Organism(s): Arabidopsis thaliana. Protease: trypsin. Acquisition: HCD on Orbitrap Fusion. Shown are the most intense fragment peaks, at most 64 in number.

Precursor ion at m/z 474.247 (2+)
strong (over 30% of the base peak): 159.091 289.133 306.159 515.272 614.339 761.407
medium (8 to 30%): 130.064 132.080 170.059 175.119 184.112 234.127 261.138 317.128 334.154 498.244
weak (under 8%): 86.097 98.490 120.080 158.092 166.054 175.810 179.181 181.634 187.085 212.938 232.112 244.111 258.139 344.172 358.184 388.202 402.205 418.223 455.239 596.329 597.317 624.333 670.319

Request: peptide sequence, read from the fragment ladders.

Neutral mass 946.479 Da (precursor m/z 474.247, 2+).

For the y series, read from the C-terminus and start from water plus a proton (19.018):
y1 175.119: +156.101 = R
y3 418.223: +243.104 = maybe D + K, or D + Q, or E + N, or G + W; order not shown
y4 515.272: +97.049 = P
y5 614.339: +99.067 = V
y6 761.407: +147.068 = F
Whole peptide (MH+) minus the last y ion: 186.08 = W

Result: WFVP[243.104]R, incomplete where a mass is shown.

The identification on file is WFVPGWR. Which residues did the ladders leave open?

243.104 = GW (calculated 243.101)
Its calculated mass is 946.481 Da, and the precursor gives 946.479.

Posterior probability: 99%
Assigned peaks:
120.080	immonium F
158.092	y1-NH3
159.091	immonium W
175.119	y1
258.139	y4^2
306.159	a2
334.154	b2
344.172	y2-NH3
418.223	y3
498.244	y4-NH3
515.272	y4
597.317	y5-NH3
614.339	y5
761.407	y6